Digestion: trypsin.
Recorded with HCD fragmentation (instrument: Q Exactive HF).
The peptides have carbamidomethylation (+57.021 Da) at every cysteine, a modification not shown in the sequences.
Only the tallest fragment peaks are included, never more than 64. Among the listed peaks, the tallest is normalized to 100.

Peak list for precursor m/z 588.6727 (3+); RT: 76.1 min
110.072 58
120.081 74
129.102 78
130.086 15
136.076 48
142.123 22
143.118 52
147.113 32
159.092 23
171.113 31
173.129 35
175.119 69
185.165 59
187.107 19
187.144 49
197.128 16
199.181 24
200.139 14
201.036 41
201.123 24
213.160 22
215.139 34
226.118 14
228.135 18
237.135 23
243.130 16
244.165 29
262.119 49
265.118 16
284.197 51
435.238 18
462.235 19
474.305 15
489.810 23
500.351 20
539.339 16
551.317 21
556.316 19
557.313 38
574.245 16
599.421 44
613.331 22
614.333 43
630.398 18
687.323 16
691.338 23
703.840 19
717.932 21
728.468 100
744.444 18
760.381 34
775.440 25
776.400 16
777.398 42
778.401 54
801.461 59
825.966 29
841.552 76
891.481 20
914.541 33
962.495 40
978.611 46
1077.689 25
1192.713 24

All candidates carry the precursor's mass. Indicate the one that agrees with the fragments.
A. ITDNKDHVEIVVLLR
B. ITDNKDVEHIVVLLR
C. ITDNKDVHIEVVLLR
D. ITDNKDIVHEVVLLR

The answer is C. Matched b and y fragment ions: 13 for A, 13 for B, 16 for C and 12 for D.

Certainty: 99%
Peak assignments:
m/z 110.072: imm H
m/z 175.119: y1
m/z 187.144: a2
m/z 197.128: b2-H2O
m/z 215.139: b2
m/z 462.235: b8²⁺
m/z 489.810: y8²⁺
m/z 500.351: y4
m/z 539.339: y9²⁺
m/z 599.421: y5
m/z 687.323: b6
m/z 717.932: y12²⁺
m/z 728.468: y6
m/z 775.440: y13²⁺
m/z 825.966: y14²⁺
m/z 841.552: y7
m/z 978.611: y8
m/z 1077.689: y9
m/z 1192.713: y10